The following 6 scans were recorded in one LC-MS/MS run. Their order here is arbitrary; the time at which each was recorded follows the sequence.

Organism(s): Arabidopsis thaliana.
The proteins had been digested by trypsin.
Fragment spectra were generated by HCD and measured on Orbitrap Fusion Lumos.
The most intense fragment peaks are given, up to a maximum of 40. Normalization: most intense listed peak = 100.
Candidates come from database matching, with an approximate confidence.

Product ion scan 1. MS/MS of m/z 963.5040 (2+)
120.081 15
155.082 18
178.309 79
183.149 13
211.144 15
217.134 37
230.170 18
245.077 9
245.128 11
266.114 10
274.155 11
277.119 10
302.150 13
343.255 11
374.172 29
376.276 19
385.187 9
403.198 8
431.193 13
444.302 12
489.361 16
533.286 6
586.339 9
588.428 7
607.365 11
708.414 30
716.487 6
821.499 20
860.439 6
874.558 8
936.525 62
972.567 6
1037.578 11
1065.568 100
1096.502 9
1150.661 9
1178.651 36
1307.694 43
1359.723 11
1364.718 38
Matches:
#1 [TMT6plex]-LTYTLDEIEGPFEVA	high, 99%
Identified fragments:
| m/z | ion |
|---|---|
| 120.081 | imm F |
| 155.082 | internal GP |
| 217.134 | internal PF-CO |
| 230.170 | tag ion |
| 245.077 | internal DE |
| 245.128 | internal PF |
| 277.119 | internal FE |
| 302.150 | internal GPF |
| 343.255 | b1 |
| 374.172 | internal PFE |
| 431.193 | internal EGPF |
| 444.302 | b2 |
| 607.365 | b3 |
| 708.414 | b4 |
| 821.499 | b5 |
| 936.525 | b6 |
| 1037.578 | a7 |
| 1065.568 | b7 |
| 1150.661 | a8 |
| 1178.651 | b8 |
| 1307.694 | b9 |
| 1364.718 | b10 |
tR = 108.9 min

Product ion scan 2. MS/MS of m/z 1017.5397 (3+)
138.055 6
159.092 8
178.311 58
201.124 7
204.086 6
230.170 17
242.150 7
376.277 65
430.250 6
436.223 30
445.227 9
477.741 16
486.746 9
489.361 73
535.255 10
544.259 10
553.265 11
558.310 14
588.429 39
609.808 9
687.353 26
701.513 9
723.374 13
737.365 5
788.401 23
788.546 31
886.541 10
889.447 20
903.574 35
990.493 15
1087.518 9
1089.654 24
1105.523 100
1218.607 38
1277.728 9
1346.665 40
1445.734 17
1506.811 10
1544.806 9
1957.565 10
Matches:
#1 [TMT6plex]-EAQETTTDIQVVNDSTWDSLVLK[TMT6plex]	high, 99%
Identified fragments:
| m/z | ion |
|---|---|
| 159.092 | imm W |
| 201.124 | internal SL |
| 230.170 | tag ion |
| 242.150 | internal IQ |
| 376.277 | y1 |
| 430.250 | b2 |
| 489.361 | y2 |
| 558.310 | b3 |
| 588.429 | y3 |
| 687.353 | b4 |
| 701.513 | y4 |
| 788.401 | b5 |
| 788.546 | y5 |
| 886.541 | y6-NH3 |
| 889.447 | b6 |
| 903.574 | y6 |
| 990.493 | b7 |
| 1087.518 | b8-H2O |
| 1089.654 | y7 |
| 1105.523 | b8 |
| 1218.607 | b9 |
| 1277.728 | y9 |
| 1346.665 | b10 |
| 1445.734 | b11 |
| 1506.811 | y11 |
| 1544.806 | b12 |
tR = 99.0 min

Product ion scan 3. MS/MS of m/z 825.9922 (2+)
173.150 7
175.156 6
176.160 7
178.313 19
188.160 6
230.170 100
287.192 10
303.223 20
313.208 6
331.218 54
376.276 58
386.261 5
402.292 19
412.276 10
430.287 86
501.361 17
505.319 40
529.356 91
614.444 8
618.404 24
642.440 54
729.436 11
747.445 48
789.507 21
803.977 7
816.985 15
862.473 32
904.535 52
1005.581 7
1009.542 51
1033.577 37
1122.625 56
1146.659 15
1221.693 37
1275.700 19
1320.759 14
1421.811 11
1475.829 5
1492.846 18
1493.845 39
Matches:
#1 [TMT6plex]-TVVLFDEIEK[TMT6plex]	high, 99%
Identified fragments:
| m/z | ion |
|---|---|
| 230.170 | tag ion |
| 303.223 | a1 |
| 331.218 | b1 |
| 376.276 | y1 |
| 402.292 | a2 |
| 412.276 | b2-H2O |
| 430.287 | b2 |
| 501.361 | a3 |
| 505.319 | y2 |
| 529.356 | b3 |
| 614.444 | a4 |
| 618.404 | y3 |
| 642.440 | b4 |
| 729.436 | y4-H2O |
| 747.445 | y4 |
| 789.507 | b5 |
| 816.985 | p-H2O++ |
| 862.473 | y5 |
| 904.535 | b6 |
| 1005.581 | a7 |
| 1009.542 | y6 |
| 1033.577 | b7 |
| 1122.625 | y7 |
| 1146.659 | b8 |
| 1221.693 | y8 |
| 1275.700 | b9 |
| 1320.759 | y9 |
tR = 91.1 min

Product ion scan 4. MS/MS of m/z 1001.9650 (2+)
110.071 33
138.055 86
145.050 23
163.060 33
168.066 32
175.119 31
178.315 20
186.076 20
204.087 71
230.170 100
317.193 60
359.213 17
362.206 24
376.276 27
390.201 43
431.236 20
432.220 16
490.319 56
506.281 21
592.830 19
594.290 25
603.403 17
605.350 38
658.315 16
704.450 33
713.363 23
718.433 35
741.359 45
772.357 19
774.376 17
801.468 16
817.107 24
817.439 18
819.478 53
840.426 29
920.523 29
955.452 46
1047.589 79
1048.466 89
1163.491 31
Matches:
#1 [TMT6plex]-C[Carbamidomethyl]FGFVN[Deamidated]FENPEDAAR	high, 99%
Identified fragments:
| m/z | ion |
|---|---|
| 175.119 | y1 |
| 230.170 | tag ion |
| 317.193 | y3 |
| 362.206 | a1 |
| 390.201 | b1 |
| 432.220 | y4 |
| 594.290 | b3 |
| 658.315 | y6 |
| 713.363 | a4 |
| 741.359 | b4 |
| 772.357 | y7 |
| 840.426 | b5 |
| 955.452 | b6 |
| 1048.466 | y9 |
| 1163.491 | y10 |
tR = 90.0 min

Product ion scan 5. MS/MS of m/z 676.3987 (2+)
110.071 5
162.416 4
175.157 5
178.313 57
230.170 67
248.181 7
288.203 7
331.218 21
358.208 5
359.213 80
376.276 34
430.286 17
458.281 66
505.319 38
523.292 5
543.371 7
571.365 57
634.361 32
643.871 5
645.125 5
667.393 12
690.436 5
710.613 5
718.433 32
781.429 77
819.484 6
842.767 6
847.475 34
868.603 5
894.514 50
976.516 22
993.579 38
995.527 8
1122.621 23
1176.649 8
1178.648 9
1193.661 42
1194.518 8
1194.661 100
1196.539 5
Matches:
#1 [TMT6plex]-EVIFEEK[TMT6plex]	high, 99%
Identified fragments:
| m/z | ion |
|---|---|
| 230.170 | tag ion |
| 331.218 | a1 |
| 359.213 | b1 |
| 376.276 | y1 |
| 430.286 | a2 |
| 458.281 | b2 |
| 505.319 | y2 |
| 543.371 | a3 |
| 571.365 | b3 |
| 634.361 | y3 |
| 667.393 | p-H2O++ |
| 690.436 | a4 |
| 718.433 | b4 |
| 781.429 | y4 |
| 819.484 | a5 |
| 847.475 | b5 |
| 894.514 | y5 |
| 976.516 | b6 |
| 993.579 | y6 |
tR = 63.0 min

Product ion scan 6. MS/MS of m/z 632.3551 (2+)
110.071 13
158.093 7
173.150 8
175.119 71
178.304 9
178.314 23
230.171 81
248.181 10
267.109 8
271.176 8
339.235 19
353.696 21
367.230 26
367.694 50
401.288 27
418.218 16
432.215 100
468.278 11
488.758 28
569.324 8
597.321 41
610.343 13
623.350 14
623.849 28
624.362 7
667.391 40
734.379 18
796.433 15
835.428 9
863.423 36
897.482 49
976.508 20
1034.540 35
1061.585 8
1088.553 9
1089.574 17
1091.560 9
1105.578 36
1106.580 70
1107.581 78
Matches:
#1 [TMT6plex]-HTEHELLR	high, 99%
Identified fragments:
| m/z | ion |
|---|---|
| 110.071 | imm H |
| 158.093 | y1-NH3 |
| 175.119 | y1 |
| 230.171 | tag ion |
| 267.109 | internal EH |
| 271.176 | y2-NH3 |
| 339.235 | a1 |
| 367.230 | b1 |
| 367.694 | b4++ |
| 401.288 | y3 |
| 432.215 | b5++ |
| 468.278 | b2 |
| 488.758 | b6++ |
| 569.324 | a3 |
| 597.321 | b3 |
| 623.350 | p-H2O++ |
| 667.391 | y5 |
| 734.379 | b4 |
| 796.433 | y6 |
| 835.428 | a5 |
| 863.423 | b5 |
| 897.482 | y7 |
| 976.508 | b6 |
tR = 12.9 min